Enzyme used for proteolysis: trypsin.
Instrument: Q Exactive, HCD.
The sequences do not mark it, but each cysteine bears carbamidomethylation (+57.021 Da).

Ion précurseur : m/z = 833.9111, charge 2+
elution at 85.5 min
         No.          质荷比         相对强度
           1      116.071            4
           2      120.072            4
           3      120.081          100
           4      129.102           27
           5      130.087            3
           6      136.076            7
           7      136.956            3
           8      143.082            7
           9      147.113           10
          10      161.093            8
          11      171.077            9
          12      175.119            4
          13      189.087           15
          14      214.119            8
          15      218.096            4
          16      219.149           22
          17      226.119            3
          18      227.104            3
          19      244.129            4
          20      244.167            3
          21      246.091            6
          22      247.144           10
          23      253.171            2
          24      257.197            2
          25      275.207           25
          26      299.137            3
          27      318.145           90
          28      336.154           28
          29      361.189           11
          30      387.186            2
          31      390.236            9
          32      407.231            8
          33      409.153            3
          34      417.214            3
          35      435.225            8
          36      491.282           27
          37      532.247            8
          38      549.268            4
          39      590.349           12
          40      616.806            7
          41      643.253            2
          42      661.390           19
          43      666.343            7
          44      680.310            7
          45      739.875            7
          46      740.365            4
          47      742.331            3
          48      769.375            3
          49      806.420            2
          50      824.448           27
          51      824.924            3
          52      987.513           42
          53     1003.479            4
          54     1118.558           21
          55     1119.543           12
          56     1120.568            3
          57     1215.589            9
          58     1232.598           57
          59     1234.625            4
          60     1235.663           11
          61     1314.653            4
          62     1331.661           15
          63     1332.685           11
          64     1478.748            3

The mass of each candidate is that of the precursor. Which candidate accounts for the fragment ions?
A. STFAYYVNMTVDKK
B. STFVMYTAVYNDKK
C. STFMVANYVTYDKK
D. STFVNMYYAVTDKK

D = STFVNMYYAVTDKK. Matched b and y ions stand at 10 for A, 12 for B, 9 for C and 20 for D.

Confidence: 99%
Fragment ions: imm(F) at 120.081, y(1)-H2O at 129.102, y(1)-NH3 at 130.087, imm(Y) at 136.076, y(1) at 147.113, a(2) at 161.093, b(2)-H2O at 171.077, b(2) at 189.087, int(VN) at 214.119, int(NM-CO) at 218.096, int(FV-CO) at 219.149, int(DK) at 244.129, int(NM) at 246.091, int(FV) at 247.144, y(2)-H2O at 257.197, y(2) at 275.207, b(3)-H2O at 318.145, b(3) at 336.154, int(FVN) at 361.189, int(AVTD) at 387.186, y(3) at 390.236, a(4) at 407.231, int(NMY) at 409.153, b(4)-H2O at 417.214, b(4) at 435.225, y(4) at 491.282, b(5)-NH3 at 532.247, b(5) at 549.268, y(5) at 590.349, y(10)++ at 616.806, y(6) at 661.390, y(11)++ at 666.343, b(6) at 680.310, y(12)++ at 739.875, y(7) at 824.448, y(8) at 987.513, y(9) at 1118.558, y(10)-NH3 at 1215.589, y(10) at 1232.598, y(11)-NH3 at 1314.653, y(11) at 1331.661, y(12) at 1478.748